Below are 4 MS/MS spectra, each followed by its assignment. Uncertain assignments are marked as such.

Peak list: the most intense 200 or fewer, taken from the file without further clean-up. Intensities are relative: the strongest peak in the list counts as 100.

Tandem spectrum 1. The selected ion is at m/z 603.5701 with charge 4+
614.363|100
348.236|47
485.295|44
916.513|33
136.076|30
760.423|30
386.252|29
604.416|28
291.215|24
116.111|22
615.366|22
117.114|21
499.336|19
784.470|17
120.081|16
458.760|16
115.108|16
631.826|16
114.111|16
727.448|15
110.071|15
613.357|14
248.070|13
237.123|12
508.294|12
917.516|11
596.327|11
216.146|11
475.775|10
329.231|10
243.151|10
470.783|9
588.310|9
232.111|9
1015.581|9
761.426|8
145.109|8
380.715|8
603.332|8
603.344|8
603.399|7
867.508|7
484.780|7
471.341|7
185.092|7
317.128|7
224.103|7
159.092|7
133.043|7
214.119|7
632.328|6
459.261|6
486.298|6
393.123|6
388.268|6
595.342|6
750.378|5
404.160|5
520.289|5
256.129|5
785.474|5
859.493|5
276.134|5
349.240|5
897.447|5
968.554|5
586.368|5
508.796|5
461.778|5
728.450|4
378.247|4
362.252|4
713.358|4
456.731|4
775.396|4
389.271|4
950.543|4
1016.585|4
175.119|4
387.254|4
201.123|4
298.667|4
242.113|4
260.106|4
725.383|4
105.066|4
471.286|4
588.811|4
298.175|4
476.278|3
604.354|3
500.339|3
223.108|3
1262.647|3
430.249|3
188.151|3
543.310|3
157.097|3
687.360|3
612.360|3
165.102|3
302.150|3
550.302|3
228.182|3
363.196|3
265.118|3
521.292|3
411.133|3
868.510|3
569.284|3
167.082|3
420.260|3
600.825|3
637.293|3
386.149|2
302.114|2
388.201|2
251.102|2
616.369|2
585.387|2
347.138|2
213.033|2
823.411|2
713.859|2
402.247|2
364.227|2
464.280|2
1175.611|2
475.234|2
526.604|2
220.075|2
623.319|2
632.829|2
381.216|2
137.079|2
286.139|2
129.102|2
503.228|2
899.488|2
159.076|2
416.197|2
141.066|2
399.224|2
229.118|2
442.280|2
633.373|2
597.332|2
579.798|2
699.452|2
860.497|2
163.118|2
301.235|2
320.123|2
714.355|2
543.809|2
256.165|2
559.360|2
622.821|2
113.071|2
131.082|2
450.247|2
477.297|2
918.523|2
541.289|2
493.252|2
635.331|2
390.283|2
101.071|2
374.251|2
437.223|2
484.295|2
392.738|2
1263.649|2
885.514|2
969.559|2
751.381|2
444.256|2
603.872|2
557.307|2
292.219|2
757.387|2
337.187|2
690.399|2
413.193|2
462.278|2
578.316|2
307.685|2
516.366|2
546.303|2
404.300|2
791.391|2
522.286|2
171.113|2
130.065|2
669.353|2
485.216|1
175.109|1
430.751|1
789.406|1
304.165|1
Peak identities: none
Top candidate: none found

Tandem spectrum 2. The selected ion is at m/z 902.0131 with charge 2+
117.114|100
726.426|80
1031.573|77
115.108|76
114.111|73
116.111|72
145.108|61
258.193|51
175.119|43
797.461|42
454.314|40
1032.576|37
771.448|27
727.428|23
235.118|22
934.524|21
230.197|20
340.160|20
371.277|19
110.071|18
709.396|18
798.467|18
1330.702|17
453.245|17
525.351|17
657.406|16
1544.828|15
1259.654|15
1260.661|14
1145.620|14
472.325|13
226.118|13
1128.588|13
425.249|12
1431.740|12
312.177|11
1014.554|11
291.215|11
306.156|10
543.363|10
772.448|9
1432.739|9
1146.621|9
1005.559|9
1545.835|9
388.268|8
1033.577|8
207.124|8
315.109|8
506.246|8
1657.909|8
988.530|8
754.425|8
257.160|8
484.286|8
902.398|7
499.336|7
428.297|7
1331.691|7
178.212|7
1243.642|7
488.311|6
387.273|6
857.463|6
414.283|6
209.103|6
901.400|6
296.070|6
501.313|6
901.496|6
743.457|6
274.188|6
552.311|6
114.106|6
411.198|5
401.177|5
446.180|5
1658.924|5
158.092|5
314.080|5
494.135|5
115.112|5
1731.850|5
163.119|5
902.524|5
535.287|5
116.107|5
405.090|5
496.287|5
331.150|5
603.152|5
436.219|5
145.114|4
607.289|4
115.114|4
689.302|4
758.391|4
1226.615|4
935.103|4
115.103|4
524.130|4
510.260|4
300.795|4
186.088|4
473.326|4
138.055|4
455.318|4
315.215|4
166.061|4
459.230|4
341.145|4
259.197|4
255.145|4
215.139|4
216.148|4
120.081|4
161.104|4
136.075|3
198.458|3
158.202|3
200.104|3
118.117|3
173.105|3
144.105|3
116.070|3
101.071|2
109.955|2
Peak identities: none
Top candidate: none found

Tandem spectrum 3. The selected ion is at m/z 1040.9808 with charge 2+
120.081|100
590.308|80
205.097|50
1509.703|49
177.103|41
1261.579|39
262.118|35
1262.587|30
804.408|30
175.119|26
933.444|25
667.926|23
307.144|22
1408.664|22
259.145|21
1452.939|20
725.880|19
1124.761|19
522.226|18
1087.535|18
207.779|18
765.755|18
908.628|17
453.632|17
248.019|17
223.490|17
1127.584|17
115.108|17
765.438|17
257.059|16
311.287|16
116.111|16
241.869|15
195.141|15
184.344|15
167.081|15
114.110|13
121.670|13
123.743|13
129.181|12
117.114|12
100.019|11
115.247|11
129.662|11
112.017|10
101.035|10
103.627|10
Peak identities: none
Top candidate: unassigned

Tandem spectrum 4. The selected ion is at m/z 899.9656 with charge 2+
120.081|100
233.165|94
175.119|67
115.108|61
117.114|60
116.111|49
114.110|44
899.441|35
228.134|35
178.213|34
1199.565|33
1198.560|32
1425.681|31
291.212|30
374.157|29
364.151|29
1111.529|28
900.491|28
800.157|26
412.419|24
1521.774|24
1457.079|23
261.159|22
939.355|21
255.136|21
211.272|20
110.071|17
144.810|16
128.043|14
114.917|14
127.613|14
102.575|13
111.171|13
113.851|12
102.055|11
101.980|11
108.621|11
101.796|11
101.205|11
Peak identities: none
Top candidate: unassigned

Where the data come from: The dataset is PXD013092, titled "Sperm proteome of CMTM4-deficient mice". The biological material was derived from Mus musculus. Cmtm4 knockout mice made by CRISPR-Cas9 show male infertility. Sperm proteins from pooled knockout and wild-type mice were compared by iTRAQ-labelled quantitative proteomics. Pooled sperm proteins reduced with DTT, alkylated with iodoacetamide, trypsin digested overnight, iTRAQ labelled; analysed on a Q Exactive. The sample: material: sperm; itraq mix: Cmtm4 knockout and wild type. enzyme=trypsin. Measured on Q Exactive.